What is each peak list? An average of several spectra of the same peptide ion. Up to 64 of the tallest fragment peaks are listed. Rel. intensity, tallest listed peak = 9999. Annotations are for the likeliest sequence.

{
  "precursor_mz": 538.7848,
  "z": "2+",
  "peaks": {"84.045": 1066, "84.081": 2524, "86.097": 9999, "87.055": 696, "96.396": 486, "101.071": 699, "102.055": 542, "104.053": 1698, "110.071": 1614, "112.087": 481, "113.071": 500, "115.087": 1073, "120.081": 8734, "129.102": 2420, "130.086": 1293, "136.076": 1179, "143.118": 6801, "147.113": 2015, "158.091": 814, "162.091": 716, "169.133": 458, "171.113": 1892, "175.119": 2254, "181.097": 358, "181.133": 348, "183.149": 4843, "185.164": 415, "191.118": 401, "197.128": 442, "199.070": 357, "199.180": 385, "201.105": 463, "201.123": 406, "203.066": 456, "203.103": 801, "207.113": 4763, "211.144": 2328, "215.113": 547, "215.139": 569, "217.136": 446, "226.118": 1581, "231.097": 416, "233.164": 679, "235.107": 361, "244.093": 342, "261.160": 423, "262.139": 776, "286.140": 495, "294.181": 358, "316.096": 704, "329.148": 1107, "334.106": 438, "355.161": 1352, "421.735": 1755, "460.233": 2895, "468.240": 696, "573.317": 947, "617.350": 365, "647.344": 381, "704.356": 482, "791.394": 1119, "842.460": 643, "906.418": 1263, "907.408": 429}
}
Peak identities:
* 84.045 = Imm-E-H2O
* 84.081 = Imm-K-NH3
* 86.097 = Imm-L/I
* 101.071 = Imm-Q
* 102.055 = Imm-E
* 120.081 = Imm-F
* 129.102 = y_1-H2O
* 130.086 = y_1-NH3
* 147.113 = y_1
* 207.113 = a_2
* 235.107 = b_2
* 262.139 = y_2
* 355.161 = int(PQE)
* 421.735 = y_7^2
* 468.240 = int(PQEL)
* 617.350 = y_5
* 842.460 = y_7
What it could be:
  SFPQELLDK (99%)
Calculated monoisotopic mass: 1075.5550 Da; Cleavages seen: 4 of 8; Taxon: Escherichia coli; Order not fixed by the main ion series: S1-F2, P3-Q4, E5-L7

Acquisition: Sample from Escherichia coli. Fragmentation type: HCD.